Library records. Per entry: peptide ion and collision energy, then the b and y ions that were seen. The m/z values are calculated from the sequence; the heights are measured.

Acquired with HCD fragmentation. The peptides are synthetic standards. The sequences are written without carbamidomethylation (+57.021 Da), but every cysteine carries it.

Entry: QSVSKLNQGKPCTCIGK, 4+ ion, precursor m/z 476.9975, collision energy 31
147.113; I=18 "y1" / 159.113; I=20 "y3²⁺" / 204.134; I=19 "y2"
216.098; I=5 "b2" / 317.218; I=6 "y3" / 418.194; I=27 "y7²⁺"
443.243; I=1 "b8²⁺" / 459.232; I=2 "y12³⁺" / 476.914; I=8 "b13³⁺"
482.241; I=3 "y8²⁺" / 501.931; I=17 "y13³⁺" / 510.752; I=18 "y9²⁺"
530.257; I=3 "b14³⁺" / 530.941; I=100 "y14³⁺" / 563.964; I=27 "y15³⁺"
574.781; I=14 "y10²⁺" / 578.297; I=7 "y5" / 586.959; I=7 "b16³⁺"
592.975; I=14 "y16³⁺" / 631.803; I=28 "y11²⁺" / 688.345; I=31 "y12²⁺"
738.327; I=3 "y6" / 757.420; I=3 "b7" / 795.908; I=10 "y14²⁺"
835.380; I=46 "y7" / 1020.497; I=4 "y9"

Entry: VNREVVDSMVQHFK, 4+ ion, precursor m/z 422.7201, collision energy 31
147.113; I=64 "y1" / 187.104; I=15 "y4³⁺" / 250.135; I=13 "b4²⁺"
294.181; I=37 "y2" / 329.687; I=8 "y5²⁺" / 370.220; I=6 "b3"
395.207; I=23 "y6²⁺" / 431.240; I=49 "y3" / 438.723; I=22 "y7²⁺"
450.233; I=8 "b8²⁺" / 496.237; I=33 "y8²⁺" / 499.262; I=100 "b4"
530.268; I=7 "y13³⁺" / 545.771; I=6 "y9²⁺" / 559.299; I=52 "y4"
598.331; I=92 "b5" / 658.367; I=83 "y5" / 789.408; I=26 "y6"
876.440; I=24 "y7" / 991.467; I=15 "y8"

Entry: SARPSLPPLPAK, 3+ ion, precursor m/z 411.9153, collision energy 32
147.113; I=29 "y1" / 158.092; I=2 "b3²⁺" / 159.076; I=3 "b2"
218.150; I=11 "y2" / 250.135; I=2 "b5²⁺" / 263.173; I=7 "y5²⁺"
306.677; I=2 "b6²⁺" / 311.700; I=42 "y6²⁺" / 315.203; I=100 "y3"
355.203; I=6 "b7²⁺" / 412.230; I=8 "b4" / 428.287; I=11 "y4"
460.272; I=1 "b9²⁺" / 499.262; I=57 "b5" / 525.340; I=48 "y5"
612.346; I=86 "b6" / 622.392; I=36 "y6" / 709.399; I=2 "b7"

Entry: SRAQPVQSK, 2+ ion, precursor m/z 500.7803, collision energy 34
147.113; I=53 "y1" / 222.122; I=12 "b4²⁺" / 234.145; I=36 "y2"
244.140; I=3 "b2" / 270.648; I=14 "b5²⁺" / 315.178; I=10 "b3"
320.182; I=3 "b6²⁺" / 362.203; I=6 "y3" / 443.236; I=100 "b4"

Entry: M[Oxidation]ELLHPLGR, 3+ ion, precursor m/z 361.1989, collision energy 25
175.119; I=3 "y1" / 221.642; I=96 "y4²⁺" / 232.140; I=15 "y2"
277.085; I=5 "b2" / 290.172; I=36 "y5²⁺" / 320.660; I=1 "b5²⁺"
345.224; I=24 "y3" / 346.714; I=24 "y6²⁺" / 390.169; I=7 "b3"
403.256; I=15 "y7²⁺" / 442.277; I=100 "y4" / 467.777; I=7 "y8²⁺"
503.253; I=4 "b4" / 579.336; I=9 "y5" / 640.312; I=1 "b5"
692.420; I=2 "y6"

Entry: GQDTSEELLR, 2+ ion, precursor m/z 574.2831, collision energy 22
175.119; I=12 "y1" / 186.087; I=70 "b2" / 288.203; I=14 "y2"
301.114; I=22 "b3" / 373.706; I=1 "y6²⁺" / 401.287; I=9 "y3"
402.162; I=17 "b4" / 424.230; I=1 "y7²⁺" / 481.743; I=2 "y8²⁺"
489.194; I=4 "b5" / 530.330; I=14 "y4" / 545.772; I=4 "y9²⁺"
618.237; I=3 "b6" / 659.372; I=21 "y5" / 746.404; I=40 "y6"
747.279; I=2 "b7" / 847.452; I=35 "y7" / 860.363; I=4 "b8"
962.479; I=100 "y8" / 973.447; I=3 "b9"

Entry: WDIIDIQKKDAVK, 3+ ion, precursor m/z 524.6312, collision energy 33
147.113; I=68 "y1" / 246.181; I=13 "y2" / 280.674; I=1 "y5²⁺"
302.114; I=50 "b2" / 317.218; I=30 "y3" / 344.721; I=4 "y6²⁺"
408.751; I=8 "y7²⁺" / 415.198; I=7 "b3" / 432.245; I=16 "y4"
465.293; I=57 "y8²⁺" / 522.806; I=47 "y9²⁺" / 560.340; I=24 "y5"
579.348; I=77 "y10²⁺" / 635.890; I=62 "y11²⁺" / 643.309; I=2 "b5"
688.435; I=26 "y6" / 693.404; I=100 "y12²⁺" / 713.390; I=6 "b12²⁺"
816.494; I=15 "y7" / 929.578; I=8 "y8" / 1044.605; I=23 "y9"
1140.641; I=3 "b9" / 1157.689; I=7 "y10"

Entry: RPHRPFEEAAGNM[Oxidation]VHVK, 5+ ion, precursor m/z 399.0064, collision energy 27
147.113; I=21 "y1" / 246.181; I=15 "y2" / 254.161; I=25 "b2"
264.486; I=2 "b6³⁺" / 274.164; I=7 "b4²⁺" / 291.153; I=4 "y8³⁺"
307.500; I=10 "b7³⁺" / 315.176; I=2 "y5²⁺" / 322.691; I=2 "b5²⁺"
350.514; I=13 "b8³⁺" / 372.197; I=8 "y6²⁺" / 383.240; I=19 "y3"
396.225; I=15 "b6²⁺" / 400.708; I=33 "y7²⁺" / 436.226; I=23 "y8²⁺"
460.746; I=58 "b7²⁺" / 471.745; I=4 "y9²⁺" / 482.309; I=14 "y4"
525.267; I=100 "b8²⁺" / 560.786; I=41 "b9²⁺" / 596.305; I=2 "b10²⁺"
624.815; I=9 "b11²⁺" / 629.344; I=9 "y5" / 743.387; I=2 "y6"
800.408; I=10 "y7"

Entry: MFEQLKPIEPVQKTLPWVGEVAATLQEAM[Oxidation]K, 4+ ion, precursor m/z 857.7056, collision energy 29
147.113; I=19 "y1" / 279.116; I=18 "b2" / 294.148; I=23 "y2"
365.185; I=28 "y3" / 368.189; I=5 "y6²⁺" / 408.159; I=9 "b3"
418.713; I=7 "y7²⁺" / 454.231; I=9 "y8²⁺" / 489.750; I=5 "y9²⁺"
494.228; I=34 "y4" / 536.217; I=18 "b4" / 539.284; I=5 "y10²⁺"
557.304; I=3 "b14³⁺" / 558.792; I=12 "b9²⁺" / 607.318; I=11 "b10²⁺"
622.286; I=65 "y5" / 627.350; I=12 "b16³⁺" / 649.301; I=37 "b5"
656.852; I=7 "b11²⁺" / 689.376; I=6 "b17³⁺" / 720.881; I=4 "b12²⁺"
722.399; I=13 "b18³⁺" / 735.371; I=60 "y6" / 741.406; I=21 "b19³⁺"
777.396; I=19 "b6" / 784.420; I=24 "b20³⁺" / 784.929; I=4 "b13²⁺"
817.443; I=10 "b21³⁺" / 835.453; I=15 "b14²⁺" / 836.418; I=93 "y7"
841.122; I=4 "b22³⁺" / 884.475; I=5 "y24³⁺" / 891.995; I=36 "b15²⁺"
898.484; I=7 "b24³⁺" / 907.455; I=100 "y8" / 940.521; I=5 "b16²⁺"
978.492; I=93 "y9" / 987.533; I=11 "b8" / 1033.561; I=50 "b17²⁺"
1077.561; I=17 "y10" / 1083.095; I=27 "b18²⁺" / 1111.606; I=21 "b19²⁺"
1116.576; I=46 "b9" / 1176.127; I=52 "b20²⁺" / 1225.661; I=8 "b21²⁺"
1263.625; I=16 "y12" / 1312.697; I=11 "b11" / 1440.755; I=5 "b12"

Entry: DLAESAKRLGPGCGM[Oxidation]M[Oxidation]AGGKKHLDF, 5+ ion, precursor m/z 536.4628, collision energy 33
166.086; I=81 "y1" / 229.118; I=100 "b2" / 281.113; I=47 "y2"
300.155; I=9 "b3" / 373.859; I=2 "y10³⁺" / 380.212; I=2 "b11³⁺"
394.197; I=6 "y3" / 399.219; I=3 "b12³⁺" / 422.737; I=6 "y7²⁺"
422.870; I=2 "y11³⁺" / 429.198; I=2 "b4" / 436.235; I=3 "b8²⁺"
441.878; I=7 "y12³⁺" / 451.248; I=18 "y8²⁺" / 486.767; I=24 "y9²⁺"
492.777; I=14 "b9²⁺" / 495.221; I=4 "y13³⁺" / 521.288; I=7 "b10²⁺"
531.256; I=27 "y4" / 546.579; I=4 "y15³⁺" / 560.284; I=26 "y10²⁺"
569.814; I=5 "b11²⁺" / 633.802; I=7 "y11²⁺" / 659.351; I=13 "y5"
662.313; I=17 "y12²⁺" / 678.340; I=5 "b13²⁺" / 698.013; I=6 "y19³⁺"
706.851; I=7 "b14²⁺" / 715.362; I=3 "b7" / 721.692; I=6 "y20³⁺"
750.703; I=24 "y21³⁺" / 793.717; I=4 "y22³⁺" / 844.468; I=3 "y7"
901.489; I=15 "y8" / 972.526; I=6 "y9"

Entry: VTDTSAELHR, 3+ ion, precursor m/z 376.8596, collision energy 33
175.119; I=100 "y1" / 201.123; I=22 "b2" / 277.656; I=6 "y4²⁺"
312.178; I=36 "y2" / 356.690; I=11 "y6²⁺" / 407.214; I=21 "y7²⁺"
425.262; I=39 "y3" / 515.252; I=15 "y9²⁺" / 554.305; I=46 "y4"
625.342; I=60 "y5" / 712.374; I=68 "y6" / 813.421; I=36 "y7"
928.448; I=7 "y8"

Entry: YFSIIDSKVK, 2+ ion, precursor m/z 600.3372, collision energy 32
147.113; I=6 "y1" / 246.181; I=5 "y2" / 311.139; I=36 "b2"
345.213; I=2 "y6²⁺" / 374.276; I=5 "y3" / 398.171; I=19 "b3"
401.755; I=2 "y7²⁺" / 445.271; I=4 "y8²⁺" / 461.308; I=20 "y4"
511.255; I=2 "b4" / 518.805; I=6 "y9²⁺" / 576.335; I=23 "y5"
624.339; I=1 "b5" / 689.419; I=48 "y6" / 739.366; I=1 "b6"
802.503; I=19 "y7" / 889.535; I=100 "y8" / 954.493; I=1 "b8"
1036.604; I=12 "y9" / 1053.562; I=1 "b9"

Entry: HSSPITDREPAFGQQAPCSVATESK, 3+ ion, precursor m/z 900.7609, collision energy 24
147.113; I=8 "y1" / 225.098; I=100 "b2" / 234.145; I=25 "y2"
312.130; I=34 "b3" / 363.187; I=8 "y3" / 464.235; I=10 "y4"
489.732; I=11 "y9²⁺" / 512.246; I=10 "b9²⁺" / 535.272; I=17 "y5"
596.291; I=9 "b11²⁺" / 669.826; I=9 "b12²⁺" / 721.373; I=6 "y7"
738.342; I=14 "b7" / 762.365; I=16 "b14²⁺" / 826.395; I=41 "b15²⁺"
839.399; I=11 "y16²⁺" / 861.913; I=94 "b16²⁺" / 881.403; I=9 "y8"
978.456; I=65 "y9" / 981.971; I=25 "y18²⁺" / 1023.485; I=7 "b9"
1033.971; I=6 "b19²⁺" / 1049.493; I=28 "y10" / 1083.505; I=9 "b20²⁺"
1090.008; I=7 "y20²⁺" / 1119.024; I=16 "b21²⁺" / 1146.550; I=8 "y21²⁺"
1169.548; I=7 "b22²⁺" / 1177.552; I=6 "y11" / 1195.076; I=75 "y22²⁺"
1234.069; I=27 "b23²⁺" / 1238.592; I=98 "y23²⁺" / 1277.585; I=5 "b24²⁺"
1282.108; I=48 "y24²⁺" / 1722.819; I=6 "b16"

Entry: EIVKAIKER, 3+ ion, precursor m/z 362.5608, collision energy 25
175.119; I=43 "y1" / 216.632; I=5 "y3²⁺" / 304.162; I=44 "y2"
308.692; I=17 "y5²⁺" / 372.740; I=83 "y6²⁺" / 422.274; I=100 "y7²⁺"
432.257; I=61 "y3" / 545.341; I=17 "y4" / 616.378; I=51 "y5"
744.473; I=8 "y6"